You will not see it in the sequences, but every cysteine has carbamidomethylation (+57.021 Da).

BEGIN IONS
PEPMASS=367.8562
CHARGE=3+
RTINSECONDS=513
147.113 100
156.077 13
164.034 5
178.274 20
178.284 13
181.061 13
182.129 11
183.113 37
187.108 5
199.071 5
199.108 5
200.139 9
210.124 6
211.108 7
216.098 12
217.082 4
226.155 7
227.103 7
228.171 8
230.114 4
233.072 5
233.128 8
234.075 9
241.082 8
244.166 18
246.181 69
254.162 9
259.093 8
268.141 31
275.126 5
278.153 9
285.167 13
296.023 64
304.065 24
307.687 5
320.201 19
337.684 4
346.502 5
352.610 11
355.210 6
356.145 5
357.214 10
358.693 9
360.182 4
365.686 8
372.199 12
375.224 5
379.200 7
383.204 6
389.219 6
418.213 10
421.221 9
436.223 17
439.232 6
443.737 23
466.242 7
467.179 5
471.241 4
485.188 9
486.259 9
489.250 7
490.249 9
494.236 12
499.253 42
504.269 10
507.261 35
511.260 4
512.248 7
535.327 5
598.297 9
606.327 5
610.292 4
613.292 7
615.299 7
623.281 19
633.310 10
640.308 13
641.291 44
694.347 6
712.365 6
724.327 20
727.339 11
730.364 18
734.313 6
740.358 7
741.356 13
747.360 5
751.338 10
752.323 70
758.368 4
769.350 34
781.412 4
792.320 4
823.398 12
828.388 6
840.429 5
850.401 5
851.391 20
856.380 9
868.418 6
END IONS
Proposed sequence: SQRPEEEVK
Probability: 0.99
Monoisotopic mass: 1100.5462 Da
Precursor error: +0.5 ppm
Cleavages seen: 7 of 8
Measured neutral mass: 1100.547 Da
Fragment matches: 147.113 [y1], 199.071 [b2-NH3], 216.098 [b2], 228.171 [y2-H2O], 246.181 [y2], 356.145 [int PEE], 357.214 [y3-H2O], 365.686 [y6++], 372.199 [b3], 375.224 [y3], 383.204 [int RPE], 443.737 [y7++], 485.188 [int PEEE], 486.259 [y4-H2O], 499.253 [y8-NH3++], 504.269 [y4], 511.260 [int QRPE], 512.248 [int RPEE], 598.297 [b5], 615.299 [y5-H2O], 633.310 [y5], 727.339 [b6], 730.364 [y6], 828.388 [a7], 856.380 [b7]
Another precursor seems to contribute: QVAGTMK/2 at m/z 367.70, with 278.153 [y2], 379.200 [y3], 436.223 [y4], 507.261 [y5], 606.327 [y6]

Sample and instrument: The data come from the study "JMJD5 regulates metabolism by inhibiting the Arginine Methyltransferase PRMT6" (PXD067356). Species in the dataset: Homo sapiens and Mus musculus. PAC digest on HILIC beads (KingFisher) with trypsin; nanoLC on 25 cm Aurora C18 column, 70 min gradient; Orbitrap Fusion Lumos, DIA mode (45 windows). Conditions of this sample: genotype: JMJD5 wild type. The enzyme used for digestion was trypsin. Acquisition: HCD on Orbitrap Fusion Lumos.